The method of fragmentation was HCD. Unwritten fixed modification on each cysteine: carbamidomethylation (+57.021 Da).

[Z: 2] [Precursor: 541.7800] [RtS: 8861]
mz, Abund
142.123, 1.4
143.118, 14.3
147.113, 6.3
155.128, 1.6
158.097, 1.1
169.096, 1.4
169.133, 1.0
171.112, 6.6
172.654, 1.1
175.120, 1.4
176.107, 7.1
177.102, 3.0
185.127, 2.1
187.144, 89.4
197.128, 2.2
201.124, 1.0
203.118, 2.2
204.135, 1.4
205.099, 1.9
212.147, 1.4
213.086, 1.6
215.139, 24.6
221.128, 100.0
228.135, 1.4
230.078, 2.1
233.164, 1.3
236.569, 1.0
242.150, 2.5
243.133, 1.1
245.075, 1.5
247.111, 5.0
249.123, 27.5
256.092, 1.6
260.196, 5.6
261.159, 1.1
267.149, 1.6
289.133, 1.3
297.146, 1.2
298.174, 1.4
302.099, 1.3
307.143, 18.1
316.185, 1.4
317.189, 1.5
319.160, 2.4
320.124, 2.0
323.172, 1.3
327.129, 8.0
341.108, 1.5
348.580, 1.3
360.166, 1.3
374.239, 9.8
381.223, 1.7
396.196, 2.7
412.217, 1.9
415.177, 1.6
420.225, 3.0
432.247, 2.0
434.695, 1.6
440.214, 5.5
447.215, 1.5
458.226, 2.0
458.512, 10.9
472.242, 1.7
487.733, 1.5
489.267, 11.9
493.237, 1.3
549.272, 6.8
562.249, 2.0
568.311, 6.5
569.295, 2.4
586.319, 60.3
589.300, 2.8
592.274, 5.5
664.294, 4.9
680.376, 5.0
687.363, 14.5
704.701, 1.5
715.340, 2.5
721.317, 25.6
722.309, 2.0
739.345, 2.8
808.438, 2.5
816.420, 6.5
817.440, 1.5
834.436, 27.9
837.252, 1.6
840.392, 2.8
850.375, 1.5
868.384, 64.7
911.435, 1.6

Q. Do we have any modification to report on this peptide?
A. Yes, namely deamidation on N6.

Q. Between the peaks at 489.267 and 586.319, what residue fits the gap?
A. The gap equals 97.052 and corresponds to proline (P), which has a residue mass of 97.053.

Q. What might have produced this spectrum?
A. TFFTPN(deam)NIK
Posterior probability: 95%

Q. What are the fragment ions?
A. y1 (147.113), int. PN(deam) (213.086), a2 (221.128), int. NI (228.135), int. N(deam)N (230.078), b2 (249.123), y2 (260.196), int. PN(deam)N (327.129), y3 (374.239), b3 (396.196), int. PN(deam)NI (440.214), y4-NH3 (472.242), y4 (489.267), y5-NH3 (569.295), y5 (586.319), y6 (687.363), y7-H2O (816.420), y7 (834.436)

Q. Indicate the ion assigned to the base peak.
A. m/z 221.128 is a2: the first 2 residues (TF), charge 1+, minus CO.